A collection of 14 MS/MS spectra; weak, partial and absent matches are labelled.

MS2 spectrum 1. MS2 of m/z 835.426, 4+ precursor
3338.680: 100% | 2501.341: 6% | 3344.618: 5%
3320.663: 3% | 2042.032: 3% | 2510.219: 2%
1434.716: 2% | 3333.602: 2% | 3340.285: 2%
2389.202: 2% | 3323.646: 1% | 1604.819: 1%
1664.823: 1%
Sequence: QTIGNSC(+57.02)GT(-18.01)IGLIHAVANNQDKLGFEDGSVLK (prob. 0.15) / QT(-18.01)IGNSC(+57.02)GTIGLIHAVANNQDKLGFEDGSVLK (prob. 0.15) / QTIGNS(-18.01)C(+57.02)GTIGLIHAVANNQDKLGFEDGSVLK (prob. 0.05)
Explained peaks for the leading candidate: 1434.716 (b14), 1604.819 (b16), 2042.032 (y19), 3338.680 (p)

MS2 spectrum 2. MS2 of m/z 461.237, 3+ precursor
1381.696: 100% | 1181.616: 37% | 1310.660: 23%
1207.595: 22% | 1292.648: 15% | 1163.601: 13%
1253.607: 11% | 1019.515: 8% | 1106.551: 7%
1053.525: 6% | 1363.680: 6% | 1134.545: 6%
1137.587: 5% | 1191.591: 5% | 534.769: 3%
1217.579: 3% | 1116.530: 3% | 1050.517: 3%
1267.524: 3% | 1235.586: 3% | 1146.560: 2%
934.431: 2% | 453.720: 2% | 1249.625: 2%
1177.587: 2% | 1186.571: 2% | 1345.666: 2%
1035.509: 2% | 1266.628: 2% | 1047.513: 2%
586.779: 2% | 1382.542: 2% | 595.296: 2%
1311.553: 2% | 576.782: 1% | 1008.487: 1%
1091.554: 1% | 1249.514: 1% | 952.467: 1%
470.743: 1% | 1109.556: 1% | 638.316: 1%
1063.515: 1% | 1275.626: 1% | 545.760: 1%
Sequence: no reliable match

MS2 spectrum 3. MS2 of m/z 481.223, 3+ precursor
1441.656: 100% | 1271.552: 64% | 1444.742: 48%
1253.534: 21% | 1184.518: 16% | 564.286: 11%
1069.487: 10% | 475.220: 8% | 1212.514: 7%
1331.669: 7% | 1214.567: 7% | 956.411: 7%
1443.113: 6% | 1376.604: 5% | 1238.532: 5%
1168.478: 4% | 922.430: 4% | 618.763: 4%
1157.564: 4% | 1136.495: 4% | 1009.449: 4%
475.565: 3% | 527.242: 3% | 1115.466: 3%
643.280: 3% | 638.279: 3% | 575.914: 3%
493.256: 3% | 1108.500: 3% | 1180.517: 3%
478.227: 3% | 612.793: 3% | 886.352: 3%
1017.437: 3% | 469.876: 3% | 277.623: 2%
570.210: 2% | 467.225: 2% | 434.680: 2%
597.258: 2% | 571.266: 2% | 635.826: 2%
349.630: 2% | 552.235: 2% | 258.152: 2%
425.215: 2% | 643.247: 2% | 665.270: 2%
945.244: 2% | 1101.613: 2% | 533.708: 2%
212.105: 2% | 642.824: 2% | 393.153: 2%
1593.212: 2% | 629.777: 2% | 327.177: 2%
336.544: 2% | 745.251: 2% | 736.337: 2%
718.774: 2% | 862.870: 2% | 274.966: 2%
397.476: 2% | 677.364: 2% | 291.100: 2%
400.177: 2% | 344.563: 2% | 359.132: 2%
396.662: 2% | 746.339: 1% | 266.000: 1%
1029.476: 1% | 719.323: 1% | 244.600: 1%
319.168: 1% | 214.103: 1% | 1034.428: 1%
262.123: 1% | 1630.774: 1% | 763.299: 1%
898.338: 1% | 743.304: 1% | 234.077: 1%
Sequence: unknown

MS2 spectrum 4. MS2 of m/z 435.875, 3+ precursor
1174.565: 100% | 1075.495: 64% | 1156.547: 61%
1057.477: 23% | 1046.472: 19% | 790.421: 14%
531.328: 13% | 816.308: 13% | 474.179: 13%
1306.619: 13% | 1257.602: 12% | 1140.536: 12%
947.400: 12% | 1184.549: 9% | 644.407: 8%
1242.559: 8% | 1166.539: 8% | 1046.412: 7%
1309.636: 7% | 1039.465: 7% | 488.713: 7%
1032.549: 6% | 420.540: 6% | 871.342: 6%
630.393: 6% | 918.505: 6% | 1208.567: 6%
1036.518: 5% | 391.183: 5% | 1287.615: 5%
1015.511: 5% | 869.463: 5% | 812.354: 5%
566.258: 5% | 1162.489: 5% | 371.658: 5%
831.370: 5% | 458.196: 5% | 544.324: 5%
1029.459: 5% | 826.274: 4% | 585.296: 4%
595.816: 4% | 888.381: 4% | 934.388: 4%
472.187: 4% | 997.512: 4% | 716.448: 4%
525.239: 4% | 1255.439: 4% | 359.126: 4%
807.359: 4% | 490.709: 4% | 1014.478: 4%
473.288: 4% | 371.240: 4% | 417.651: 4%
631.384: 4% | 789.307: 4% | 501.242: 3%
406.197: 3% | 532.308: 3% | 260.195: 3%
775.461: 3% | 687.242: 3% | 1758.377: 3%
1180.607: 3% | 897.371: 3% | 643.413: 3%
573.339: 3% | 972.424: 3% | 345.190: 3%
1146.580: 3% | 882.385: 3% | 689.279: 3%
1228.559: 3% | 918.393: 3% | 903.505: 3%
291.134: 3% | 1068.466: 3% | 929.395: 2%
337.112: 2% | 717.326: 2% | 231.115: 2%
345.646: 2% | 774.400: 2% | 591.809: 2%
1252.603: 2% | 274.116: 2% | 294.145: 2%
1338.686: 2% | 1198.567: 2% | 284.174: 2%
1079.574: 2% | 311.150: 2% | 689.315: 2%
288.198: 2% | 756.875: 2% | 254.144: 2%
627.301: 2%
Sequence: MVVESAYEVIK with a calcium ion in place of two protons (+37.947 Da) (unlocalised) (prob. 0.65)
Explained peaks: 231.115 (b2), 260.195 (y2), 488.713 (y8 2+), 689.315 (y5), 1046.412 (b9), 1057.477 (y9-H2O), 1075.495 (y9), 1156.547 (y10-H2O), 1174.565 (y10)

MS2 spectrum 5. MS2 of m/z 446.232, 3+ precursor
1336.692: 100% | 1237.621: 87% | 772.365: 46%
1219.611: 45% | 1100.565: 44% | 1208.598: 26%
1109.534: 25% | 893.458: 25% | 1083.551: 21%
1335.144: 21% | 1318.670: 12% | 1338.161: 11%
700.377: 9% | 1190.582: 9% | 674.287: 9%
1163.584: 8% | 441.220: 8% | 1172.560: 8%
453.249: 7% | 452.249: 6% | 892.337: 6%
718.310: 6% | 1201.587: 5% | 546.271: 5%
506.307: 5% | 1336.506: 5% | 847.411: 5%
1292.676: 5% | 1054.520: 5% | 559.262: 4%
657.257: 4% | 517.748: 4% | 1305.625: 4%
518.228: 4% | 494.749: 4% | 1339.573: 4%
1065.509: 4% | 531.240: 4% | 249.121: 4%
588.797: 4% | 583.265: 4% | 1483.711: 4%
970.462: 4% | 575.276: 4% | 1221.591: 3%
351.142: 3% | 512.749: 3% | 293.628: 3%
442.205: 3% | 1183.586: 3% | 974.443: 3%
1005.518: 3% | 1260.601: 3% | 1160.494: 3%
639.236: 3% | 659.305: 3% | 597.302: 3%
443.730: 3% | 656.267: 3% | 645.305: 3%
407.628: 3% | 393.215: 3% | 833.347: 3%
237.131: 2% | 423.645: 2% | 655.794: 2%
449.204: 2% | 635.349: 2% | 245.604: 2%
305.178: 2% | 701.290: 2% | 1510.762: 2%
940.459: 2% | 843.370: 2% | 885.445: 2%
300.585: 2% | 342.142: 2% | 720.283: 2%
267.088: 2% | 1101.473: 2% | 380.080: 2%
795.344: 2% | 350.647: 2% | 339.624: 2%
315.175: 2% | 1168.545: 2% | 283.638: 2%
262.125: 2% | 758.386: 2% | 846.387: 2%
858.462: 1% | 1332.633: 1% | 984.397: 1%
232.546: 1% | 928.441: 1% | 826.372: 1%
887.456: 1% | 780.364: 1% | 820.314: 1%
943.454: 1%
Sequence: VHLVGIDIFTGK with a calcium ion in place of two protons (+37.947 Da) (unlocalised) (prob. 0.85)
Explained peaks: 237.131 (b2), 305.178 (y3), 350.647 (y6-H2O 2+), 351.142 (y6-NH3 2+), 452.249 (y4), 506.307 (b5), 718.310 (y6), 772.365 (b7), 885.445 (b8), 970.462 (y9-NH3), 1083.551 (y10-NH3), 1100.565 (y10), 1172.560 (b11-H2O), 1190.582 (b11), 1219.611 (y11-H2O), 1237.621 (y11), 1336.692 (p)

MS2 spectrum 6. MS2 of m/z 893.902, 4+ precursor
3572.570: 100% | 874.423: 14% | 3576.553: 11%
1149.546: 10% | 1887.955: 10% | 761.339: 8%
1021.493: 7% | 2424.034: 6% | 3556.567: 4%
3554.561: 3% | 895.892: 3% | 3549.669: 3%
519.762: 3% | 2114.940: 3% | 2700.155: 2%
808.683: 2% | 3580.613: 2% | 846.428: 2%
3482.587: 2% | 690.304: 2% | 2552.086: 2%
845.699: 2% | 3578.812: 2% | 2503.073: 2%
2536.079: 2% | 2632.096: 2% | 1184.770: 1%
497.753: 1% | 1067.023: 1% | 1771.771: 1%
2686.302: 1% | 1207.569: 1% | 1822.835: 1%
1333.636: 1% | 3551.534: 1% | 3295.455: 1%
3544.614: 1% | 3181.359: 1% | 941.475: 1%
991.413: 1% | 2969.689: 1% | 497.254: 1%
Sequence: FRC(+57.02)PEALFQPSFLGMESC(+57.02)GIHETTFNSIMK plus a calcium ion in place of two protons (+37.947 Da), site not determined (prob. 0.40)
Explained peaks: 690.304 (b5), 761.339 (b6), 808.683 (y21 3+), 846.428 (a7), 874.423 (b7), 941.475 (y8), 1021.493 (b8), 1149.546 (b9), 1207.569 (y10), 1333.636 (b11), 2424.034 (y21), 2503.073 (b21), 2552.086 (y22), 2632.096 (b22), 3295.455 (b28), 3572.570 (p)

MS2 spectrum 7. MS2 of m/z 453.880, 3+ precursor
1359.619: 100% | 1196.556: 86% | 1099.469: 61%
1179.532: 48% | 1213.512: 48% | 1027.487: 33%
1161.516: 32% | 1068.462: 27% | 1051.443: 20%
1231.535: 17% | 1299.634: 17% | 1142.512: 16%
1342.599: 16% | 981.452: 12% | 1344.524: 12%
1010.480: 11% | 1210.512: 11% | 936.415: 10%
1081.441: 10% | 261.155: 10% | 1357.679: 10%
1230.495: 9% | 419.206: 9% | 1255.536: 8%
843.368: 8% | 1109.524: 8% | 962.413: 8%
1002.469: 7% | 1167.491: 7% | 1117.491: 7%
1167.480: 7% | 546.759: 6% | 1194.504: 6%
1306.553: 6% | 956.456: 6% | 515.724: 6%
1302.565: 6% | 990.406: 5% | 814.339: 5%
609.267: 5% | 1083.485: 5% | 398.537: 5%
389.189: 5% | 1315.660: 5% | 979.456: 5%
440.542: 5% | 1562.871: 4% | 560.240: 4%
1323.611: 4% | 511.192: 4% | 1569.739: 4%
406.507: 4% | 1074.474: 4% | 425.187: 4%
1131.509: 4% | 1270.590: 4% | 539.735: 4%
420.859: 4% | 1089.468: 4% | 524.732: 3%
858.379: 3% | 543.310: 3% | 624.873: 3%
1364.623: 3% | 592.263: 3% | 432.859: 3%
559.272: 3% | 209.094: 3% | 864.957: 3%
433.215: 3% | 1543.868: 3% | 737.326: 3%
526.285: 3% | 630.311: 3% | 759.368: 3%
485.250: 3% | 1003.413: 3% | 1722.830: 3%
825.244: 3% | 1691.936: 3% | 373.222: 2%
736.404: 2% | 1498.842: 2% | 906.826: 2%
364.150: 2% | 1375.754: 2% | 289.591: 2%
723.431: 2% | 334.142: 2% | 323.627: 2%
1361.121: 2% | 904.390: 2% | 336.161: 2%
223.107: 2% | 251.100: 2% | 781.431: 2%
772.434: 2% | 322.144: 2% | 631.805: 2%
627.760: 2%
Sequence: no peptide assigned

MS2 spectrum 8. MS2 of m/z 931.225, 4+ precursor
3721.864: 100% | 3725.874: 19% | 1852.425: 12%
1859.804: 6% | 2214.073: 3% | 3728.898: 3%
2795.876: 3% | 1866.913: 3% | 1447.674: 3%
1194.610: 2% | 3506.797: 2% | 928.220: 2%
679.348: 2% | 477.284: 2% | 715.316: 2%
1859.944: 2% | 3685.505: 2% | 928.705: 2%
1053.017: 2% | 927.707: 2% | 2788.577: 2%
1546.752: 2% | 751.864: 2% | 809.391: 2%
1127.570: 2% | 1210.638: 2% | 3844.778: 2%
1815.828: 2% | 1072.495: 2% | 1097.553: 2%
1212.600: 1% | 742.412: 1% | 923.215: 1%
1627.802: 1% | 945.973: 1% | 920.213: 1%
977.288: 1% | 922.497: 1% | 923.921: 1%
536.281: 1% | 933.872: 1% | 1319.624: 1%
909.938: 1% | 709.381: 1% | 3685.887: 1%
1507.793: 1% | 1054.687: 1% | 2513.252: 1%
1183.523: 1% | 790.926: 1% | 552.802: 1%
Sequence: no peptide assigned

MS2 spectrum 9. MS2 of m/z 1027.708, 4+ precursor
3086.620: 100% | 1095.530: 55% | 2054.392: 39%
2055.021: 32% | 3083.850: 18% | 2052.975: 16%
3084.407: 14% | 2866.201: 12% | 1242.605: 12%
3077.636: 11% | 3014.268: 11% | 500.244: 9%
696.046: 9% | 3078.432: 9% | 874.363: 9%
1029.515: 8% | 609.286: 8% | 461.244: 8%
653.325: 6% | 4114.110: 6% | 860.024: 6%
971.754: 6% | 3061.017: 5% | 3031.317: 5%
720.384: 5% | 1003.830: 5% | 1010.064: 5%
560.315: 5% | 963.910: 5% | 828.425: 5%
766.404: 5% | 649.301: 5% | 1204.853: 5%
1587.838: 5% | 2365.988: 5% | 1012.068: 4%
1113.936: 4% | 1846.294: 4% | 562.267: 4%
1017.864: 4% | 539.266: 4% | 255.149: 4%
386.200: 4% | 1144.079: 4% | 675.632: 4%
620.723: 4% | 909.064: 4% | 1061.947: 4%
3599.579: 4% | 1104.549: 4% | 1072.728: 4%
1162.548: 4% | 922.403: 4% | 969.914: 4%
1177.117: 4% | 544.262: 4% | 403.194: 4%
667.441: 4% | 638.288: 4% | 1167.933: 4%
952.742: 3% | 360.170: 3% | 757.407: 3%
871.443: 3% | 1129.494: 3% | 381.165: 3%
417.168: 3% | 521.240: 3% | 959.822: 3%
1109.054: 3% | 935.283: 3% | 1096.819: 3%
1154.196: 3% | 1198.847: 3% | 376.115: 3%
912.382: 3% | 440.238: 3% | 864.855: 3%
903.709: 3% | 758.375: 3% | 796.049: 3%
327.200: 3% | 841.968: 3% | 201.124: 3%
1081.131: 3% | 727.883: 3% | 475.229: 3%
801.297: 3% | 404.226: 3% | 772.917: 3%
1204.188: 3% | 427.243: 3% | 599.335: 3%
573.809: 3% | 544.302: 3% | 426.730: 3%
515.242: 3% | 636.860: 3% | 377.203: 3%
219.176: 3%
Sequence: SLGQNPTEAELQDM(+15.99)INEVDADGNGTIDFPEFLTMMAR with a sodium ion in place of a proton (+21.982 Da); the site is not settled (prob. 0.40)
Explained peaks: 201.124 (b2), 360.170 (y3-NH3), 377.203 (y3), 386.200 (b4), 500.244 (b5), 539.266 (y9-H2O 2+), 609.286 (y5), 1095.530 (y9), 1162.548 (b11), 1242.605 (y10), 2365.988 (b22), 2866.201 (b27)

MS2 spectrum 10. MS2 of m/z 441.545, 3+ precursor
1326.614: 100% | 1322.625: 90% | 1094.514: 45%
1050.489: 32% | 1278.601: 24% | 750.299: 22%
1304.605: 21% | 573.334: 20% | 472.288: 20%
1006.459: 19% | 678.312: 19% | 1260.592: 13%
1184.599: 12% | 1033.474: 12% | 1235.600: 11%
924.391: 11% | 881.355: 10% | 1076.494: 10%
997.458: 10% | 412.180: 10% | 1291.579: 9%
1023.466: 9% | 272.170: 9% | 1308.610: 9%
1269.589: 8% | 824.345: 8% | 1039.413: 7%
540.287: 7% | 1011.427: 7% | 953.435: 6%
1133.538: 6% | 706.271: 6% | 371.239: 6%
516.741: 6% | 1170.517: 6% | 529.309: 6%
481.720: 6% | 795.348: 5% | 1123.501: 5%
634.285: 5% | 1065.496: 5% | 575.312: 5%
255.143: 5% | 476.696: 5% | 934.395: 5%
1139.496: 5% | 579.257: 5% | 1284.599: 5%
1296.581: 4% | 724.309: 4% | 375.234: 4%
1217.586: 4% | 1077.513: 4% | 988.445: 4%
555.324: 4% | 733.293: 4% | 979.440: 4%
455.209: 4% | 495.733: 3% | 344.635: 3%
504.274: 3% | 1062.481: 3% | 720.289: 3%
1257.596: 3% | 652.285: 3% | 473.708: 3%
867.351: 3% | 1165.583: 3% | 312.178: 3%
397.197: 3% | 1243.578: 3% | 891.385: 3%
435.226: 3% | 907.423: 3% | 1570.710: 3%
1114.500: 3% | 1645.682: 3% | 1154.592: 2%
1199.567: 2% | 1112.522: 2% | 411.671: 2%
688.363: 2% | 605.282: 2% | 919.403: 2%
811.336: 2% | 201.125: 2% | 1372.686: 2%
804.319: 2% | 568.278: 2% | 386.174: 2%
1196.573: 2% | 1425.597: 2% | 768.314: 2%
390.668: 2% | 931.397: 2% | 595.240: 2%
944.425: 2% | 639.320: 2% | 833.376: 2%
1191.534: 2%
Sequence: DIPGLTDTTVPR, carrying a calcium ion in place of two protons (+37.947 Da) at an undetermined site (prob. 0.90)
Explained peaks: 201.125 (a2), 255.143 (y2-NH3), 272.170 (y2), 371.239 (y3), 472.288 (y4), 555.324 (y5-H2O), 573.334 (y5), 750.299 (b7), 979.440 (y9-H2O), 997.458 (y9), 1076.494 (y10-H2O), 1094.514 (y10), 1322.625 (p)

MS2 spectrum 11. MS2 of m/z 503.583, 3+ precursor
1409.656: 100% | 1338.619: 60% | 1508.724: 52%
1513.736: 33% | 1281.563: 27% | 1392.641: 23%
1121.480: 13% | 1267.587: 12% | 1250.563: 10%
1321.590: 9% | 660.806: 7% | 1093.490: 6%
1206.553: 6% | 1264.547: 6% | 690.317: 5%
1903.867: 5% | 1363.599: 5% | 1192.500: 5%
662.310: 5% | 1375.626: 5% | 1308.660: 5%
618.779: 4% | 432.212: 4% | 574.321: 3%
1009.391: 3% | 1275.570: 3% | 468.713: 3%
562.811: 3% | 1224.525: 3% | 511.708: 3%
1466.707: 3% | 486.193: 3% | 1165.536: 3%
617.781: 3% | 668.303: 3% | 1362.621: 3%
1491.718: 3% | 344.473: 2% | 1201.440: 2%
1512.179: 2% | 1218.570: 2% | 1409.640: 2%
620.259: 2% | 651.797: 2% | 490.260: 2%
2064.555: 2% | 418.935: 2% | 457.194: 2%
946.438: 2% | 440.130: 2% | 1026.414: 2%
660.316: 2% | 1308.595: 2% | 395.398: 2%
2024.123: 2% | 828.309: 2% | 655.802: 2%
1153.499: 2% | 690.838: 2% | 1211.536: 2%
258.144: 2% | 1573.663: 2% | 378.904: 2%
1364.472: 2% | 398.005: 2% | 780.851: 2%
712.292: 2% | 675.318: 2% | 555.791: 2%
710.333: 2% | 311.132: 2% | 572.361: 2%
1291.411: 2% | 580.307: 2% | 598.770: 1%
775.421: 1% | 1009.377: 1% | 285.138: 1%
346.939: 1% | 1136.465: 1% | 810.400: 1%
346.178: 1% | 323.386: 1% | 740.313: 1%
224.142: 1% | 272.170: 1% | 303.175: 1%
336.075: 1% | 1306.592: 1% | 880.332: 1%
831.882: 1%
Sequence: no confident match

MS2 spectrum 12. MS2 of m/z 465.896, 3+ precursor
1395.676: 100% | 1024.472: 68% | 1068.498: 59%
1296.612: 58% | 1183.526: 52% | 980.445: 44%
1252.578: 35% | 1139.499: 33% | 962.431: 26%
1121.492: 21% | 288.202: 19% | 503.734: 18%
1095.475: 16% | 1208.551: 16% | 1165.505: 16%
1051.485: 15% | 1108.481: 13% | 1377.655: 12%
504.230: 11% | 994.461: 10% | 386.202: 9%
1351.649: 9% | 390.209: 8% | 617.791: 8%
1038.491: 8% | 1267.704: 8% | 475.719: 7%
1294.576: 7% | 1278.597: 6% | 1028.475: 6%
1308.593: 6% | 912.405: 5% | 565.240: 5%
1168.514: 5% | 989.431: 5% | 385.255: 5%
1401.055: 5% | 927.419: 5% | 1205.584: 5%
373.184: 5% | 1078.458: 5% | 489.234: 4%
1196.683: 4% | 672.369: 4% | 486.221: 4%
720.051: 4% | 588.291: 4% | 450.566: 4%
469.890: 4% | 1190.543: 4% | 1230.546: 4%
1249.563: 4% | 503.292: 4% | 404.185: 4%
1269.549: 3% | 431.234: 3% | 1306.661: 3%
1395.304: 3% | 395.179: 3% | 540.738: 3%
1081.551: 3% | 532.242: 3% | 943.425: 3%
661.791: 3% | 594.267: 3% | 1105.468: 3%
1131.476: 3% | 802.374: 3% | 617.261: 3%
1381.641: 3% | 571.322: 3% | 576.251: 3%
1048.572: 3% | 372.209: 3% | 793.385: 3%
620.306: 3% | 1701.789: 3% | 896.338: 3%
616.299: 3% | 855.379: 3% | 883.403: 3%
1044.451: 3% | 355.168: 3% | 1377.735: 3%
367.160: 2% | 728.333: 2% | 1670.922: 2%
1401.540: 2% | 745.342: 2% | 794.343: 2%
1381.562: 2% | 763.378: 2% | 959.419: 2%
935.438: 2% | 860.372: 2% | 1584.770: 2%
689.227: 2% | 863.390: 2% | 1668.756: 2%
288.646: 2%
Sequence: VIDPATATSVDLR, carrying a calcium ion in place of two protons (+37.947 Da) at an undetermined site (prob. 0.80)
Explained peaks: 288.202 (y2), 395.179 (y11 3+), 486.221 (y9 2+), 728.333 (y6), 1051.485 (y10-NH3), 1068.498 (y10), 1108.481 (b11), 1165.505 (y11-H2O), 1183.526 (y11), 1278.597 (y12-H2O), 1296.612 (y12), 1395.676 (p)

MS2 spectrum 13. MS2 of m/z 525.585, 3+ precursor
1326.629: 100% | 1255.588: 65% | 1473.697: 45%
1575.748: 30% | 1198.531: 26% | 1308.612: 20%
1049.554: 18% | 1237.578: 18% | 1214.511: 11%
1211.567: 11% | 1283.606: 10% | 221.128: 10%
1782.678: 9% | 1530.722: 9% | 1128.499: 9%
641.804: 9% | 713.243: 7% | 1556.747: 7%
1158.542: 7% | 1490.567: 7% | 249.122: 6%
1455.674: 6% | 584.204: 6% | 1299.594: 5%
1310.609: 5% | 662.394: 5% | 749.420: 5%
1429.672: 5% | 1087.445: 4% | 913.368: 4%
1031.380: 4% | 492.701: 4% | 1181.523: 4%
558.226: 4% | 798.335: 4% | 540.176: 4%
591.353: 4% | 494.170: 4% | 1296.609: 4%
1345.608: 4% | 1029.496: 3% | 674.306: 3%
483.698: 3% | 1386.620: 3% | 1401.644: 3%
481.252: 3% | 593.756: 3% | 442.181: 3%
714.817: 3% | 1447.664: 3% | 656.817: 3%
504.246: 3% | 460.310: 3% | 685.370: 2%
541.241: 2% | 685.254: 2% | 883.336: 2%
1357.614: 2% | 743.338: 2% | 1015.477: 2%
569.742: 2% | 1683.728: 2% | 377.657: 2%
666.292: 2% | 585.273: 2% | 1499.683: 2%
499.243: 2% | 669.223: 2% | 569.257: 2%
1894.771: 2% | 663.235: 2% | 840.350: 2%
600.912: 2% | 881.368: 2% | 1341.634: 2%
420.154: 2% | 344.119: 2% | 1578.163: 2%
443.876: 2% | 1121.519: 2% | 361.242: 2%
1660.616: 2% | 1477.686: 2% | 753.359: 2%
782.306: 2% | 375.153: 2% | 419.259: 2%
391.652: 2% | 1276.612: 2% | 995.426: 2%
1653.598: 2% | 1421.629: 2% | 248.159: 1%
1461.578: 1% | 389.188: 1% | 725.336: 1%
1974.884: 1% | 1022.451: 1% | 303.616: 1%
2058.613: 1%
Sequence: TFAPEEISAMVLTK and a calcium ion in place of two protons (+37.947 Da), position not fixed by the fragments (prob. 0.90)
Explained peaks: 221.128 (a2), 248.159 (y2), 249.122 (b2), 361.242 (y3), 389.188 (internal SAMV), 460.310 (y4), 591.353 (y5), 662.394 (y6), 685.254 (a6), 713.243 (b6), 749.420 (y7), 913.368 (b8), 1029.496 (y9), 1158.542 (y10), 1214.511 (b11), 1237.578 (y11-H2O), 1255.588 (y11), 1308.612 (y12-H2O), 1326.629 (y12), 1455.674 (y13-H2O), 1473.697 (y13)

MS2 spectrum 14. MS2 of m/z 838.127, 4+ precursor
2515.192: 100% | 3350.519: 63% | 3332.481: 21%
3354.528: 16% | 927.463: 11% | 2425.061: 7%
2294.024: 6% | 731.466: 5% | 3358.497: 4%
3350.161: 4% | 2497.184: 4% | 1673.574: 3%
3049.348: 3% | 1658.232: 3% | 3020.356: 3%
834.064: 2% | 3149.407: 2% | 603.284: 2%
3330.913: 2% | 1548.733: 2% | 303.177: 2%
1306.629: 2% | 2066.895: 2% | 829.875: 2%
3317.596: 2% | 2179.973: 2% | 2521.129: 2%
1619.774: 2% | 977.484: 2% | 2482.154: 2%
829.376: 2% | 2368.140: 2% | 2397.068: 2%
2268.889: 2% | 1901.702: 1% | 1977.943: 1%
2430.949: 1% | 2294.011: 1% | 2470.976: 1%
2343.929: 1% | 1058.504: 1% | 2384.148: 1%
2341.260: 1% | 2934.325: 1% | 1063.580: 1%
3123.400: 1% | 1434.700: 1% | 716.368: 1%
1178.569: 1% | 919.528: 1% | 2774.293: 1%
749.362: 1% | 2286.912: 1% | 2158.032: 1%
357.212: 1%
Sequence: no confident match

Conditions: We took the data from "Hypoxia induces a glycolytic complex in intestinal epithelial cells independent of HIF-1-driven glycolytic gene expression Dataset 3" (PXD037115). Sample from Homo sapiens. The sample was digested using trypsin. Note that the instrument was Q Exactive. Fragment m/z values are singly charged equivalents where a charge could be assigned, and as recorded otherwise.